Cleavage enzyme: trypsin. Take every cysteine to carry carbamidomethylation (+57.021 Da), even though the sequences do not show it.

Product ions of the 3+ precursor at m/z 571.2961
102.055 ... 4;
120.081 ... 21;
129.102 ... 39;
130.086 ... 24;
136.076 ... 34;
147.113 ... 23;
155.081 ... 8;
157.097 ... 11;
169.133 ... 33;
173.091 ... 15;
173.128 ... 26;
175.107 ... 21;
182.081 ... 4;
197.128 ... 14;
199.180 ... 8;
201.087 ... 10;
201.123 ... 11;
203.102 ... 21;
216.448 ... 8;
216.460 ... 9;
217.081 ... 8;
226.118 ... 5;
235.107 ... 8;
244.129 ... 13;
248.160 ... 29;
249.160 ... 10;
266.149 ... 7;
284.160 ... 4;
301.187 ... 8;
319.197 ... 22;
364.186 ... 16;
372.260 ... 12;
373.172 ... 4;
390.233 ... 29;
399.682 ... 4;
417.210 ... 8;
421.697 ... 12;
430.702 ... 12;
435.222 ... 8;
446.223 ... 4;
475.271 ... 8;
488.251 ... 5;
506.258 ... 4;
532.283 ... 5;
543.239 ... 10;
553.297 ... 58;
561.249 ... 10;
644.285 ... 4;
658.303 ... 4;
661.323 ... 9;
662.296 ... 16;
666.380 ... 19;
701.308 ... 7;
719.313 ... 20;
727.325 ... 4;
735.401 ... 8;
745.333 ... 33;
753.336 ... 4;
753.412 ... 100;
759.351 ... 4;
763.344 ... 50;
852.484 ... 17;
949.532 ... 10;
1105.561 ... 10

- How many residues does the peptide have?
  Length: 16 residues.

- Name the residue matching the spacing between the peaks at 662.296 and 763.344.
  The spacing of 101.048 matches threonine (T), whose residue mass is 101.048.

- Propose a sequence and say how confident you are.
  TTDKTDTPVSLYAATK
Posterior probability: 0.98

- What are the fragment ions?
  m/z 129.102: y1-H2O
m/z 130.086: y1-NH3
m/z 136.076: immonium Y
m/z 147.113: y1
m/z 155.081: AT-H2O internal
m/z 169.133: PV-CO internal
m/z 173.091: AT internal
m/z 173.128: SL-CO internal
m/z 175.107: a2
m/z 197.128: PV internal
m/z 201.123: SL internal
m/z 203.102: b2
m/z 217.081: TD internal
m/z 235.107: YA internal
m/z 244.129: DK internal
m/z 248.160: y2
m/z 266.149: PVS-H2O internal
m/z 284.160: PVS internal
m/z 301.187: y3-H2O
m/z 319.197: y3
m/z 364.186: SLY internal
m/z 373.172: b7-H2O++
m/z 390.233: y4
m/z 421.697: b8-H2O++
m/z 430.702: b8++
m/z 435.222: SLYA internal
m/z 446.223: b4
m/z 475.271: y9++
m/z 553.297: y5
m/z 644.285: b6-H2O
m/z 662.296: b6
m/z 666.380: y6
m/z 735.401: y7-H2O
m/z 745.333: b7-H2O
m/z 753.412: y7
m/z 763.344: b7
m/z 852.484: y8
m/z 949.532: y9